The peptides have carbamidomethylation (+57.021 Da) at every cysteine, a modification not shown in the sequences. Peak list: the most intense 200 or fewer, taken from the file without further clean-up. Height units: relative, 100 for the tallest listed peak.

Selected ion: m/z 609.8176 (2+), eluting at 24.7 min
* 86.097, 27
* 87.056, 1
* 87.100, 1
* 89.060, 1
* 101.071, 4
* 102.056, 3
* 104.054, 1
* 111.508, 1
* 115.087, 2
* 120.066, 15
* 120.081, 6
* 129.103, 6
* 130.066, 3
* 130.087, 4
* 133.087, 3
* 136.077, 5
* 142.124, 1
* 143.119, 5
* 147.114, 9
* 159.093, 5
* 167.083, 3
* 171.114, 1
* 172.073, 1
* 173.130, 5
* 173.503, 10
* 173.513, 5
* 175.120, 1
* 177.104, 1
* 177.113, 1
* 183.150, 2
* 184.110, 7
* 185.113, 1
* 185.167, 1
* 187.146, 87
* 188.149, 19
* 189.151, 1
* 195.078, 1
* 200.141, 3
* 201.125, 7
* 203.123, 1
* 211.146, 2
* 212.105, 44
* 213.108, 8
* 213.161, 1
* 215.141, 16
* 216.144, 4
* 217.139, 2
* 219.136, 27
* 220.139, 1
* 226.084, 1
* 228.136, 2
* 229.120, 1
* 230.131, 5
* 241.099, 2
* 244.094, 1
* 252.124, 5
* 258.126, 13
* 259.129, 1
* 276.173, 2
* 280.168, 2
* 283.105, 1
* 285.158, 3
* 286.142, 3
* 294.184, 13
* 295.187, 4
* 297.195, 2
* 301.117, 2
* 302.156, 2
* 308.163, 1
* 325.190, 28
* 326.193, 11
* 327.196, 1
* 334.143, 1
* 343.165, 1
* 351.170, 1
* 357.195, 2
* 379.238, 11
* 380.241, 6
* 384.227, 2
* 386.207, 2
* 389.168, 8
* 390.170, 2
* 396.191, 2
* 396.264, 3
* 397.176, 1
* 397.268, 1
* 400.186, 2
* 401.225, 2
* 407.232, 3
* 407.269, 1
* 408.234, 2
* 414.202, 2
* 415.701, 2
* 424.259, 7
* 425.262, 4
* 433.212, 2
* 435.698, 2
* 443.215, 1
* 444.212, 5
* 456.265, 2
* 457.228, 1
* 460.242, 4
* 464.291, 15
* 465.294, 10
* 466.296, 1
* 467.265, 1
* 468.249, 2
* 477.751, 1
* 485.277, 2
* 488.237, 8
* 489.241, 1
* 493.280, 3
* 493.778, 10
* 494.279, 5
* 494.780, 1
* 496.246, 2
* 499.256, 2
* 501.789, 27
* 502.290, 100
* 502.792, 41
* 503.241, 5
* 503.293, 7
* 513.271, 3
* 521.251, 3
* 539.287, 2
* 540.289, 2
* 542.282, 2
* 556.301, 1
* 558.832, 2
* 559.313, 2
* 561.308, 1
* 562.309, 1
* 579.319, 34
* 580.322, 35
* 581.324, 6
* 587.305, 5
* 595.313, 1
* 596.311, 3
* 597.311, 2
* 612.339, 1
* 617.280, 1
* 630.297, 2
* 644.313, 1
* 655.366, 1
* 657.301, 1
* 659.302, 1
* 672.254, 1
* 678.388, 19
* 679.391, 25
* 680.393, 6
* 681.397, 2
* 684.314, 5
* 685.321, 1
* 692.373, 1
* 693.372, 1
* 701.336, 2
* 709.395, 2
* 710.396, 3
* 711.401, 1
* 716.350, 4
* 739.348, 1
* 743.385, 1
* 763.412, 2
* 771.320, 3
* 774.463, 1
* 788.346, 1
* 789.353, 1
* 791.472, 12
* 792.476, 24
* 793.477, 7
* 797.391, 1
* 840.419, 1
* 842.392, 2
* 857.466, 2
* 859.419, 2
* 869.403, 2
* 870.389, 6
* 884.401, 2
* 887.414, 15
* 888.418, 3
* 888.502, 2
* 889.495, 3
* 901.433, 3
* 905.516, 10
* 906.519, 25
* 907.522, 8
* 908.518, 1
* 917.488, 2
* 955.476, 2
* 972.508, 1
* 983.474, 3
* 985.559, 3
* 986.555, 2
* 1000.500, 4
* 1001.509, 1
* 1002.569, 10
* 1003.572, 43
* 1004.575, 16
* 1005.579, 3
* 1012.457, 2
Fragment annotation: y2 219.136, imm(L/I) 86.097, y1 120.066, b8 887.414, b2 258.126, b3 389.168, b4 488.237, y2-H2O 201.125, b8-NH3 870.389, imm(W) 159.093, a2 230.131, b5 587.305, a4 460.242, b9 1000.500, b6 716.350, b8 isotope 888.418, b9-NH3 983.474, y1-H2O 102.056, y5-H2O 485.277, a8 859.419, a5 559.313, b8-H2O 869.403, b3 isotope 390.170, a9 972.508, y2 isotope 220.139, imm(L/I) isotope 87.100, b9 isotope 1001.509, imm(N) 87.056, b4 isotope 489.241, b2 isotope 259.129, imm(M) 104.054
Putative peptide: WAMVVENGIVT (confidence 99%)
Molecular formula: C55H87N13O16S
Error: +7.5 ppm
Bond coverage: 8 of 10
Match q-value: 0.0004
Specificity: one end was not made by the enzyme

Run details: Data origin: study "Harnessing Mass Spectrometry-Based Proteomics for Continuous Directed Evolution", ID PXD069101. The sample under study is from Saccharomyces cerevisiae. Experimental condition: method: nano C18 LC, Orbitrap Fusion DDA, label-free. Digestion: trypsin. Fragmentation type: HCD.